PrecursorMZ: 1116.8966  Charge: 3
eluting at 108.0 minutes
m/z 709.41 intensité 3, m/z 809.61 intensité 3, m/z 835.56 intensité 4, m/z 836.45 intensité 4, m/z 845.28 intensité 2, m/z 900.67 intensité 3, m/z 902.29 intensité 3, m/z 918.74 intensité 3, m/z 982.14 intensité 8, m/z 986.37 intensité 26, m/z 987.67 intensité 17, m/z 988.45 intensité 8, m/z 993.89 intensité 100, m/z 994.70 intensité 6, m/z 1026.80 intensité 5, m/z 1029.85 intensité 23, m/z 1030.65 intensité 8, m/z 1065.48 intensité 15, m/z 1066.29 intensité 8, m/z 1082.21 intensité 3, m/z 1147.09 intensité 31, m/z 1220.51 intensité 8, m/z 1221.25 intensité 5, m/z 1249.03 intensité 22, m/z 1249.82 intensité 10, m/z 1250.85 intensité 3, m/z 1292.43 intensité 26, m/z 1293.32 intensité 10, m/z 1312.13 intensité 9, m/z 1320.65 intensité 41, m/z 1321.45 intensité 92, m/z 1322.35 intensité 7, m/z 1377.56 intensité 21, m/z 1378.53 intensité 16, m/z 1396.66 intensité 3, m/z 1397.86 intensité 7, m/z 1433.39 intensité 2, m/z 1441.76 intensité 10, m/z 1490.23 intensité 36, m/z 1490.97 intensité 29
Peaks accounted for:
709.41	b7
809.61	y16++
835.56	b9-H2O
845.28	y17++
902.29	y19++
918.74	y29+++
986.37	y21++
987.67	y31-H2O+++
993.89	y31+++
1026.80	y32+++
1029.85	y22++
1065.48	y23++
1220.51	b12
1249.03	y26++
1292.43	y27++
1312.13	y28-NH3++ or y28-H2O++
1320.65	y28++
1377.56	y29++
1490.23	y31++
Top candidate: VGDVPQIGSGFYASPAGGASTTGAGEDIARVTLAR
Confidence: strong
Lower-ranked matches: none
Molecular formula: C144H230N42O50; Calculated monoisotopic mass: 3347.6746 Da; Precursor mass error: -2.0 ppm; Explained intensity: 57%; Measured neutral mass: 3347.668 Da; Residues the ladder does not order: V1-D3, P5-Q6, G10-Y12, P15-A16, S20-R35

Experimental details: The sample was taken from Haloferax volcanii. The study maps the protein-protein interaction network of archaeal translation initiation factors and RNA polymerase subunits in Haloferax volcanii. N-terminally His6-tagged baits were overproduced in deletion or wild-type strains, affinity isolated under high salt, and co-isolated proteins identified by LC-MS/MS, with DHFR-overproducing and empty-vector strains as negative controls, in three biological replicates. Experimental condition: material: cytoplasmic extract, nickel affinity eluate; extract: His6-tag co-affinity isolation, tryptic digest. Protein cleavage by trypsin. Tandem mass spectra were obtained on LTQ Orbitrap Velos by means of CID fragmentation. Expect fragment mass errors of up to 0.5 m/z.